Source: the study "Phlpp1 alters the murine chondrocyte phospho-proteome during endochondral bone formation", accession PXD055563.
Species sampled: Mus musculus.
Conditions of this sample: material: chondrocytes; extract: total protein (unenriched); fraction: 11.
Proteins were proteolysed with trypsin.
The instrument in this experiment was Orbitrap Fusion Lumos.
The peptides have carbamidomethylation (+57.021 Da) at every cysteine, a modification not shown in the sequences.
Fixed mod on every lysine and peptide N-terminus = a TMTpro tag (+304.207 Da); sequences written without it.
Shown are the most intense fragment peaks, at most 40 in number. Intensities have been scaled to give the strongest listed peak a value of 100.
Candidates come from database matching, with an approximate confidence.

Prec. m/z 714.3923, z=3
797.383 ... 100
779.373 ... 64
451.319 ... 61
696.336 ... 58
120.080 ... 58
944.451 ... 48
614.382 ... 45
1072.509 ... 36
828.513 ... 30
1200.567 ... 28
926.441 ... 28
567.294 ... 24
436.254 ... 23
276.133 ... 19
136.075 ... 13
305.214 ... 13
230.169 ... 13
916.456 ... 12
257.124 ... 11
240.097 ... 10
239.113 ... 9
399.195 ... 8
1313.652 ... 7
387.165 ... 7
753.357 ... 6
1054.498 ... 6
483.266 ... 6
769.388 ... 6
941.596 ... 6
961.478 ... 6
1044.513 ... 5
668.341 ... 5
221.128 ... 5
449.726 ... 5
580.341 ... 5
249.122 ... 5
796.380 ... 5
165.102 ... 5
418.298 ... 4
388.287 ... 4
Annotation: 120.080 -> F immonium, 136.075 -> Y immonium, 221.128 -> internal-TF-28, 249.122 -> internal-TF, 257.124 -> internal-QQ, 276.133 -> internal-FQ, 305.214 -> intact tag, 436.254 -> b1, 451.319 -> y1, 567.294 -> b2, 614.382 -> y2, 668.341 -> a3, 696.336 -> b3, 769.388 -> a4, 779.373 -> b4-18, 797.383 -> b4, 828.513 -> y4, 916.456 -> a5, 926.441 -> b5-18, 941.596 -> y5, 944.451 -> b5, 1044.513 -> a6, 1054.498 -> b6-18, 1072.509 -> b6, 1200.567 -> b7, 1313.652 -> b8
What it could be:
#1 MMETFQQLITYK | confident, 99%
Modified residues: only the fixed ones
Cleavages seen: 10 of 11
Species: Mus musculus
Residues the ladder does not order: I9-T10